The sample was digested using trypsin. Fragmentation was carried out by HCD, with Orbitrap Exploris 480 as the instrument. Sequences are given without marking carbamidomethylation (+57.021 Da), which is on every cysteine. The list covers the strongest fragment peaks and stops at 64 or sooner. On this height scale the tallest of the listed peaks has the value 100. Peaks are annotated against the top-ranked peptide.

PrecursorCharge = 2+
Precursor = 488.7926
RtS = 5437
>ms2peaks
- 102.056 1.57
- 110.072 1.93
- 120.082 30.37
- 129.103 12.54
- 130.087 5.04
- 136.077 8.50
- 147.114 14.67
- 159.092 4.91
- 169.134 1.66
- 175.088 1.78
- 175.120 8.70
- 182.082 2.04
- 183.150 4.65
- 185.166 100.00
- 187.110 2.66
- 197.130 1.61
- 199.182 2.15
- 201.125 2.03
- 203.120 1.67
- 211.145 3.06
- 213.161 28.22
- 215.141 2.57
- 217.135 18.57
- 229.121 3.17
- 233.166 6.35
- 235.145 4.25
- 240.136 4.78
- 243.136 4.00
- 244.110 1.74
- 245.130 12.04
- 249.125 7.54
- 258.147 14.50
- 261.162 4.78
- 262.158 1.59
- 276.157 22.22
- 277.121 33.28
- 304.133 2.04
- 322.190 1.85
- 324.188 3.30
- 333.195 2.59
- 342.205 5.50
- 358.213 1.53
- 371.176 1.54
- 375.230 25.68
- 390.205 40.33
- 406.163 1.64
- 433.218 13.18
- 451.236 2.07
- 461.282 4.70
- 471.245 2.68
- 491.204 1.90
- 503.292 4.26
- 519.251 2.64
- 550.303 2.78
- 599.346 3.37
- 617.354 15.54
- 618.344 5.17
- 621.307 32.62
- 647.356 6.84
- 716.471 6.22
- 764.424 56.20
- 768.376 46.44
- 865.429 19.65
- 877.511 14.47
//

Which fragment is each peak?
147.11 [y1]; 276.16 [y2]; 375.23 [y3]; 617.35 [y5]; 764.42 [y6]; 877.51 [y7]; 213.16 [b2]; 129.10 [y1-H2O]; 130.09 [y1-NH3]; 258.15 [y2-H2O]; 599.35 [y5-H2O]; 185.17 [a2]; 201.13 [int. VE-CO]; 215.14 [int. EL-CO]; 229.12 [int. VE]; 233.17 [int. LF-CO]; 243.14 [int. EL]; 249.13 [int. FE-CO]; 261.16 [int. LF]; 277.12 [int. FE]; 342.21 [int. ELV]; 390.21 [int. LFE]; 471.25 [int. ELVE]; 503.29 [int. LFEL]; 102.06 [immonium E]; 120.08 [immonium F]

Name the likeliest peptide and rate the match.
VLFELVEK
Conf.: confident
Likely interfering peptide: IPFMDLSR/2 at m/z 489.76, with 175.12 [y1]; 211.15 [b2]; 358.21 [b3]; 621.31 [y5]; 768.38 [y6]; 865.43 [y7]